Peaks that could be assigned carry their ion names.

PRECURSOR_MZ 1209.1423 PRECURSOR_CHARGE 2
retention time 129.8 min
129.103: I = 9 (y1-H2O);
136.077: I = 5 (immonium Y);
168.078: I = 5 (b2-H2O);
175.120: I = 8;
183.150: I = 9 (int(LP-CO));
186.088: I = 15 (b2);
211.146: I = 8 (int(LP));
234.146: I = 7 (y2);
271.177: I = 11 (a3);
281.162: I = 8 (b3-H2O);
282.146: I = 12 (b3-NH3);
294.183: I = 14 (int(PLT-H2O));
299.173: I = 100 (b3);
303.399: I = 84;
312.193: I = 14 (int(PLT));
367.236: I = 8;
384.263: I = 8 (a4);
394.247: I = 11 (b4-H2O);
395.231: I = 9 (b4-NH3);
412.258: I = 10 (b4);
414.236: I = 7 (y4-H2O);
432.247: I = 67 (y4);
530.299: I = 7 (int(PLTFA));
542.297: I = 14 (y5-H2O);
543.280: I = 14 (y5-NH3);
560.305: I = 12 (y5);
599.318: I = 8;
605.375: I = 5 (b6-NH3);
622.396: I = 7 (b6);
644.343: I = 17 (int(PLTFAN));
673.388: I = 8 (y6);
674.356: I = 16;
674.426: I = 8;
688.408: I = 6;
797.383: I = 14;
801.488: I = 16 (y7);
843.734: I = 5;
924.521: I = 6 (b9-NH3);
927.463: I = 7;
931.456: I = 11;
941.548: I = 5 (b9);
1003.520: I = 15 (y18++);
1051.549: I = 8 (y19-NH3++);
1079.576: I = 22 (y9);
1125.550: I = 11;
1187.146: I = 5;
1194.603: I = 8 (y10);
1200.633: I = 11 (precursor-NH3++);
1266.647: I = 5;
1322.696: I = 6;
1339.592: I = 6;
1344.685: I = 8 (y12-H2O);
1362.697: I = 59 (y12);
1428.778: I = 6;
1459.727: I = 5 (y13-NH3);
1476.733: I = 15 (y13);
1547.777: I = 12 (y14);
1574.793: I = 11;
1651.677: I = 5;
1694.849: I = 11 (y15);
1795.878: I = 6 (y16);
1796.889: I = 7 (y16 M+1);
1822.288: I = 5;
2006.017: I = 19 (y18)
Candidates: {"QGLLPLTFANPADYDKIQPTSK": "secure"}
Chemical formula: C110H173N27O34 | Calculated monoisotopic mass: 2416.2638 Da | Error: +2.6 ppm | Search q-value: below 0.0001

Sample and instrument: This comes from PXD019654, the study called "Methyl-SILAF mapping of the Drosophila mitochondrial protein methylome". Sampled organism(s): Drosophila melanogaster. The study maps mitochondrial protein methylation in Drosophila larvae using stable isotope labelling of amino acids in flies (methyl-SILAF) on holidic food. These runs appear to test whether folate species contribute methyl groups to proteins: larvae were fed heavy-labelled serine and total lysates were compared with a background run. Protease: trypsin. Frag. method: HCD.